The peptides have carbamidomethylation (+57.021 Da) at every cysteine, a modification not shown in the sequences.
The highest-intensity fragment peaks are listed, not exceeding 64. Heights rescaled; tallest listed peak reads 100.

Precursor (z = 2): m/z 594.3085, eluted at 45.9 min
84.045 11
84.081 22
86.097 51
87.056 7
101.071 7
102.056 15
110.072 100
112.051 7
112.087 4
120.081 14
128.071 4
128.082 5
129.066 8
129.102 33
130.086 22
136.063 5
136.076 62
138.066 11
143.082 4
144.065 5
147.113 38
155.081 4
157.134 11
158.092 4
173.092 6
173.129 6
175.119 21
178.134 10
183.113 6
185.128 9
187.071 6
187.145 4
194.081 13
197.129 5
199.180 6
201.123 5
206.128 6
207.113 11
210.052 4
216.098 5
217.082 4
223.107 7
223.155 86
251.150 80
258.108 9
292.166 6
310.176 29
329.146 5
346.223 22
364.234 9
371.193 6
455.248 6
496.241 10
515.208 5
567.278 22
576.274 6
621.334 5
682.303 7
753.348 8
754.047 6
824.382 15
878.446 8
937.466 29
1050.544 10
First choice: HLIAADAGEYK
ID confidence: 99%
Mods: none; Elemental formula: C53H82N14O17; Theoretical neutral mass: 1186.5982 Da; Precursor error: +3.5 ppm; Backbone bonds with an ion: 9 of 10; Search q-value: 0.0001; Protein's organism: Caenorhabditis elegans; Neutral mass: 1186.602 Da
Ion assignments:
E-H2O immonium 84.045
K-NH3 immonium 84.081
L/I immonium 86.097
int. AG-CO 101.071
E immonium 102.056
H immonium 110.072
int. AG 129.066
y(1)-H2O 129.102
y(1)-NH3 130.086
Y immonium 136.076
int. AA 143.082
y(1) 147.113
int. IA-CO 157.134
int. IA 185.128
int. AD 187.071
a(2) 223.155
b(2) 251.150
int. AAD 258.108
y(2)-H2O 292.166
y(2) 310.176
int. AADA 329.146
b(3)-H2O 346.223
b(3) 364.234
int. IAAD 371.193
y(4) 496.241
y(5) 567.278
b(6) 621.334
y(6) 682.303
y(7) 753.348
y(8) 824.382
b(9) 878.446
y(9) 937.466
y(10) 1050.544

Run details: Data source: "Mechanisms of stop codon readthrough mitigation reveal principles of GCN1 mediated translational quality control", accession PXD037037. Species in the dataset: Caenorhabditis elegans and Homo sapiens. Enzyme: trypsin. Measured on Q Exactive HF (HCD).